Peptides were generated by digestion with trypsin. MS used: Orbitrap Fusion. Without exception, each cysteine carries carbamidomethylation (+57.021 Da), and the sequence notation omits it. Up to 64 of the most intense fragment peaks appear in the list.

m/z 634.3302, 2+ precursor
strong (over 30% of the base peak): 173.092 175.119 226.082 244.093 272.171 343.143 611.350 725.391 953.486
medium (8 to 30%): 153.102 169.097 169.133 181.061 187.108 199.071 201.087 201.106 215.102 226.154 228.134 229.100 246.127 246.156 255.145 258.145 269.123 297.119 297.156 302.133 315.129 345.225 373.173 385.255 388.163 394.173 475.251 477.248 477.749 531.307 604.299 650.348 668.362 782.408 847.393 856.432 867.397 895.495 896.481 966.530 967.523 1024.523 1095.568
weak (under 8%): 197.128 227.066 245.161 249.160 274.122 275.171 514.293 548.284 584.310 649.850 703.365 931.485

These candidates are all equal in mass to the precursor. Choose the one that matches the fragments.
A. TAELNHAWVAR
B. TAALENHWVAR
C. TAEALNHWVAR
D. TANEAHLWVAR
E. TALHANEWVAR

C
b and y ions matched: 9 for A, 10 for B, 13 for C, 7 for D and 7 for E.

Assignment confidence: confident
Fragment ions:
175.12,y1
246.16,y2
345.23,y3
531.31,y4
668.36,y5
782.41,y6
895.50,y7
966.53,y8
1095.57,y9
548.28,y9²⁺
173.09,b2
302.13,b3
373.17,b4
475.25,y8-NH3²⁺